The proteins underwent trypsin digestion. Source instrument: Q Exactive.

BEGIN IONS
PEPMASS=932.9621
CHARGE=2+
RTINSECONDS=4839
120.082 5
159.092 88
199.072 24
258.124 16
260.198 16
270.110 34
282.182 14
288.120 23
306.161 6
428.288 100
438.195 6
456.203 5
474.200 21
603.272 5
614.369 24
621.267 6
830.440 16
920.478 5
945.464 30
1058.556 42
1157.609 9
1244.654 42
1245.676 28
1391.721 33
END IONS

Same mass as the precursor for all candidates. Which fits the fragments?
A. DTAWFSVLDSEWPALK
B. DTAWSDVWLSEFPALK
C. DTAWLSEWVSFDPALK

It's A: DTAWFSVLDSEWPALK.

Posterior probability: 99%
Explained peaks: 120.082 -> imm(F), 159.092 -> imm(W), 199.072 -> b2-18, 258.124 -> internal AW, 260.198 -> y2, 270.110 -> b3-18, 282.182 -> internal PAL, 288.120 -> b3, 428.288 -> y4, 474.200 -> b4, 614.369 -> y5, 621.267 -> b5, 830.440 -> y7, 945.464 -> y8, 1058.556 -> y9, 1157.609 -> y10, 1244.654 -> y11, 1391.721 -> y12